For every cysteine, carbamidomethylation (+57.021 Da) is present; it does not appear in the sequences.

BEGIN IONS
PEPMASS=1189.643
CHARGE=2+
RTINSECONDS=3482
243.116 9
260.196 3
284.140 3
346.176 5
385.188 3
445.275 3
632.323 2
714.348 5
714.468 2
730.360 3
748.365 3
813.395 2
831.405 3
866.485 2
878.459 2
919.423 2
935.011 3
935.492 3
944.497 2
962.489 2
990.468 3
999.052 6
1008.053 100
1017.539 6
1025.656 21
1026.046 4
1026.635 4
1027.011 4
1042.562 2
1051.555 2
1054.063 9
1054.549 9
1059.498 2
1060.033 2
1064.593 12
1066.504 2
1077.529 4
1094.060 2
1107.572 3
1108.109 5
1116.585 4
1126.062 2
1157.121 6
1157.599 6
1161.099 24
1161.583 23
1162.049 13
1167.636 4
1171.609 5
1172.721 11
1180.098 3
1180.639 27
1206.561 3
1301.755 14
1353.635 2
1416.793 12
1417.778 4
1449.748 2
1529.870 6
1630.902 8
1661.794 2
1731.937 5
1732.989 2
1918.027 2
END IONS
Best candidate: YSLPWTTLDEFPLTRLGQLK
Match confidence: near certain, 99%
Calculated monoisotopic mass: 2377.2682 Da
Matched intensity: 63%
Bonds covered: 15 of 19
Precursor neutral mass: 2377.271 Da
Residues the ladder does not order: P12-T14, R15-L16, G17-Q18
Matched peaks:
260.196  y(2)
445.275  y(4)
714.468  y(6)
1025.656  y(9)
1172.721  y(10)
1301.755  y(11)
1416.793  y(12)
1529.870  y(13)
1630.902  y(14)
1731.937  y(15)
866.485  y(15)++
1918.027  y(16)
1008.053  y(17)++
1064.593  y(18)++
1108.109  y(19)++
748.365  b(6)
962.489  b(8)
1077.529  b(9)
1206.561  b(10)
1353.635  b(11)
1060.033  b(18)++
1116.585  b(19)++
999.052  y(17)-H2O++
346.176  b(3)-H2O
730.360  b(6)-H2O
831.405  b(7)-H2O
944.497  b(8)-H2O
1059.498  b(9)-H2O
1107.572  b(19)-H2O++
1180.639  precursor-H2O++
284.140  internal PW
385.188  internal PWT
714.348  internal PWTTLD

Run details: Conditions of this sample: run type: standard. These are HCD spectra. The peptides are synthetic standards.